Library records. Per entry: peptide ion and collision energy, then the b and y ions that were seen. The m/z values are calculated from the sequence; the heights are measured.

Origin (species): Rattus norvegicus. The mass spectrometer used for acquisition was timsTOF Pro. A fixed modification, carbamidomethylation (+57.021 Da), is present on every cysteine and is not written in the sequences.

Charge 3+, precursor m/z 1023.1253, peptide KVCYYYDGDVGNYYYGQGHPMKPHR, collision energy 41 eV
388.2013(100) (b(3))
572.7933(92) (y(10)++)
735.8566(50) (y(12)++)
765.4188(46) (y(6))
799.3350(49) (b(13)++)
962.3984(65) (b(15)++)
1038.4789(54) (y(18)++)
1049.4397(58) (b(8))
1340.5873(60) (y(22)++)
1470.1368(47) (y(24)++)

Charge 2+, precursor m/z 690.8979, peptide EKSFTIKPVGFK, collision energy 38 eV
294.1812(100) (y(2))
547.3239(66) (y(5))
675.4188(54) (y(6))
788.5029(33) (y(7))
889.5505(20) (y(8))
1036.6190(46) (y(9))
1123.6510(65) (y(10))

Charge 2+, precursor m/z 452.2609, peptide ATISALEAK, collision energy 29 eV
218.1499(22) (y(2))
347.1925(32) (y(3))
373.2082(20) (b(4))
460.2766(70) (y(4))
531.3137(75) (y(5))
557.3293(15) (b(6))
618.3457(100) (y(6))
731.4298(68) (y(7))
757.4091(31) (b(8))
832.4775(18) (y(8))

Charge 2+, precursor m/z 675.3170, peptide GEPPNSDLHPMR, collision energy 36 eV
403.2122(100) (y(3))
540.2711(76) (y(4))
582.2518(29) (b(6))
653.3552(74) (y(5))
768.3821(56) (y(6))
855.4141(73) (y(7))
969.4571(27) (y(8))
1066.5099(58) (y(9))

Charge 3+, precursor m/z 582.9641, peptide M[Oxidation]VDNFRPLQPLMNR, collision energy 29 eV
247.1111(53) (b(2))
420.2024(34) (y(3))
630.3392(71) (y(5))
636.3557(61) (y(10)++)
693.3771(81) (y(11)++)
750.8906(100) (y(12)++)
779.3505(100) (b(6))
871.4818(46) (y(7))
989.4873(16) (b(8))

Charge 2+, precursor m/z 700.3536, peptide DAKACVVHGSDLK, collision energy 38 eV
260.1969(35) (y(2))
386.2034(100) (b(4))
462.2558(29) (y(4))
519.2773(58) (y(5))
546.2341(45) (b(5))
645.3025(60) (b(6))
656.3362(33) (y(6))
744.3709(37) (b(7))
755.4046(58) (y(7))
854.4730(37) (y(8))
881.4298(45) (b(8))
1014.5037(30) (y(9))
1085.5408(42) (y(10))
1140.5103(12) (b(11))
1253.5942(12) (b(12))